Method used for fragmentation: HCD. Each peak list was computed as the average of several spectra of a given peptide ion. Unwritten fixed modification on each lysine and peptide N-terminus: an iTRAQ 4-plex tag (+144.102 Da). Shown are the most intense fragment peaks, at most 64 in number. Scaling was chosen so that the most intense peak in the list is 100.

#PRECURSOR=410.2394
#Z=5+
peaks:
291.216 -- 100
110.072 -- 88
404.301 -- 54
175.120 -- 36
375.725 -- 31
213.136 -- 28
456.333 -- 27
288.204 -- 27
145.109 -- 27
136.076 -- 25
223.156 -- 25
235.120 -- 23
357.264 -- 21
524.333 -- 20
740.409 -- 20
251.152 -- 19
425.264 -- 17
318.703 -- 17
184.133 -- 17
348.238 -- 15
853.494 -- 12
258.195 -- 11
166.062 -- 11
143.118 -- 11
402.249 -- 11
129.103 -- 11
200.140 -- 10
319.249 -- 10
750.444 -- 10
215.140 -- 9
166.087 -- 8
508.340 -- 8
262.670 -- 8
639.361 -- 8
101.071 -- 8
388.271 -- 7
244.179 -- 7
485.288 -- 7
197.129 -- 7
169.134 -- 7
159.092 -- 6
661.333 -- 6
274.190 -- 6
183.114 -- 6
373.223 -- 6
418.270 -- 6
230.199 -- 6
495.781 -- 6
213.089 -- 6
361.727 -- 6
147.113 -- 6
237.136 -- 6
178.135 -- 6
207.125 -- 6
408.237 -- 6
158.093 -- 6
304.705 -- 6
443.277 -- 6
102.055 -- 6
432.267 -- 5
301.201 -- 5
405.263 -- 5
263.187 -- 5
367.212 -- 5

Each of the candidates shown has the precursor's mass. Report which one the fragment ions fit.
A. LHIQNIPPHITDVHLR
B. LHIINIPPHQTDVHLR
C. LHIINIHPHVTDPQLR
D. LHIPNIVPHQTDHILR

Candidate A. b and y ions with a match: 16 for A, 10 for B, 4 for C and 4 for D.

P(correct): 99%
Fragment ions:
101.07: imm Q
110.07: imm H
145.11: intact tag
158.09: y1-NH3
175.12: y1
213.14: y3 2+
230.20: a1
258.20: b1
262.67: y4 2+
288.20: y2
318.70: b4 2+
367.21: b5-NH3 2+
375.73: b5 2+
408.24: y3-NH3
425.26: y3
432.27: b6 2+
495.78: y8 2+
508.34: b3
524.33: y4
639.36: y5
661.33: int. PPHITD
740.41: y6
750.44: b5
853.49: y7